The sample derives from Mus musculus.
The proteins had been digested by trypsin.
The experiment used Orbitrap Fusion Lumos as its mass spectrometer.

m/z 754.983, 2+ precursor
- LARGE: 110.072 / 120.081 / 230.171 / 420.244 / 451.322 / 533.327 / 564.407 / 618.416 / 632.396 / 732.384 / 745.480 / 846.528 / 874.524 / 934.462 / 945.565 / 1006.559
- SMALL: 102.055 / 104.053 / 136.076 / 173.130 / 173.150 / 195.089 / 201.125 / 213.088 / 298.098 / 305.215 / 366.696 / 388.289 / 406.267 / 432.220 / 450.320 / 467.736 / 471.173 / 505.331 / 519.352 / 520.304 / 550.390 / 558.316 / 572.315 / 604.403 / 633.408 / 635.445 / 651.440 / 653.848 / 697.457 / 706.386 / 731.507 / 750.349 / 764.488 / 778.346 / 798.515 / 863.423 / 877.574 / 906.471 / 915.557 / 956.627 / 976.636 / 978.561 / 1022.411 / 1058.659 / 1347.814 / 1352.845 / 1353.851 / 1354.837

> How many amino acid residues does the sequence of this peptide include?
Its length is 8 residues.

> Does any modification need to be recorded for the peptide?
The answer is yes: a TMTpro tag on the N-terminus and a TMTpro tag on K8.

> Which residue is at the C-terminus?
K = lysine.

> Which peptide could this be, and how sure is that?
[TMTpro]-DLVIEALK[TMTpro]
ID confidence: almost certain

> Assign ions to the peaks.
102.055 is Imm-E, 305.215 is cleaved tag, 420.244 is b1, 451.322 is y1, 505.331 is a2, 533.327 is b2, 564.407 is y2, 604.403 is a3, 618.416 is y3-NH3, 632.396 is b3, 635.445 is y3, 745.480 is b4, 764.488 is y4, 846.528 is a5, 874.524 is b5, 877.574 is y5, 945.565 is b6, 976.636 is y6

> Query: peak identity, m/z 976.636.
It is y6 at m/z 976.636: the last 6 residues (VIEALK), charge 1+.

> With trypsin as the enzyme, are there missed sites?
There are none.

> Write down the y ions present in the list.
y1, y2, y3, y4, y5 and y6.